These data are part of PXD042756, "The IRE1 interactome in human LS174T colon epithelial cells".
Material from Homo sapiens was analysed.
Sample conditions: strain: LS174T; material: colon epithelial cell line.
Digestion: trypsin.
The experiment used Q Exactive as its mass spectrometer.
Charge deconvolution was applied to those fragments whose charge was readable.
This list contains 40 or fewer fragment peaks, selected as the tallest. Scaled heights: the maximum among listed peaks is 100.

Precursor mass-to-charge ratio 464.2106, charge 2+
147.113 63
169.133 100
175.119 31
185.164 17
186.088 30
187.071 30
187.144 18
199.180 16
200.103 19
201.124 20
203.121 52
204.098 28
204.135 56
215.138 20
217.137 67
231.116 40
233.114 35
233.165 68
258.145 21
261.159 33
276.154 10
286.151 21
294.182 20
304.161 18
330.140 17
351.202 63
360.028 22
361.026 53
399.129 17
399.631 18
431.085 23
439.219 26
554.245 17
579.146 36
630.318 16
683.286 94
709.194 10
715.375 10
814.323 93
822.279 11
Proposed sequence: LMEDYEK (0.99)
Calculated mass: 926.4055 Da
Share of listed intensity explained: 29%
Specificity: one end was not made by the enzyme
Assigned peaks: y5 (683.286); y6 (814.323); a2 (217.137); y1 (147.113); y3 (439.219); y2-H2O (258.145); y4 (554.245); y2 (276.154)